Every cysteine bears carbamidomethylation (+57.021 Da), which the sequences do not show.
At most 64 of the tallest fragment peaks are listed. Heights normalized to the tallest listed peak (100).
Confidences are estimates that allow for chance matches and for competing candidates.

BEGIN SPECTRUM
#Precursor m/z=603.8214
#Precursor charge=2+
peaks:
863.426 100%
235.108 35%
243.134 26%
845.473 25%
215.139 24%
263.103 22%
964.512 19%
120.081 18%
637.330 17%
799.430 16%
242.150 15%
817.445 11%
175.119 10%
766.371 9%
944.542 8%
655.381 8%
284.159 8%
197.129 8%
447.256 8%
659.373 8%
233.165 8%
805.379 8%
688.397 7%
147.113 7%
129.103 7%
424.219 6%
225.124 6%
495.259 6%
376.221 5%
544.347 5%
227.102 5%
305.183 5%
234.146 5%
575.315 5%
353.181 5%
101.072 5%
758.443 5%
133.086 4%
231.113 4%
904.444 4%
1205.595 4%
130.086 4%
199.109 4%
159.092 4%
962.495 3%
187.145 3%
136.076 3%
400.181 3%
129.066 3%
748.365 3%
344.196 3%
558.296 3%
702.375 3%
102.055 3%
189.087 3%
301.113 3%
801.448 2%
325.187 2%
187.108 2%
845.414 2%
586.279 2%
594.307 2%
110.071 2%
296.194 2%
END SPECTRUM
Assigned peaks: 235.108 -> a2, 845.473 -> y8, 263.103 -> b2, 120.081 -> Imm-F, 944.542 -> y9, 659.373 -> y6, 147.113 -> y1, 129.103 -> y1-H2O, 544.347 -> y5, 101.072 -> Imm-Q, 758.443 -> y7, 130.086 -> y1-NH3, 400.181 -> int VDGQ, 301.113 -> int DGQ
Top candidate: DFVSVDGQVLK
Match probability: 99%
Precursor mass error: -0.8 ppm | Share of listed intensity explained: 27% | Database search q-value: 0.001

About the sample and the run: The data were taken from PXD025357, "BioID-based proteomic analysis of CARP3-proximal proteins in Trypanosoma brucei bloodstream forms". The sample was prepared from Trypanosoma brucei. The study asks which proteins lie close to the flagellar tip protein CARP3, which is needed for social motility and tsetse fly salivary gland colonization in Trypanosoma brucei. Conditions of this sample: material: cells; time: bloodstream form. Digestion: trypsin. MS instrument: Q Exactive. Note that fragments of known charge are reported as if singly charged.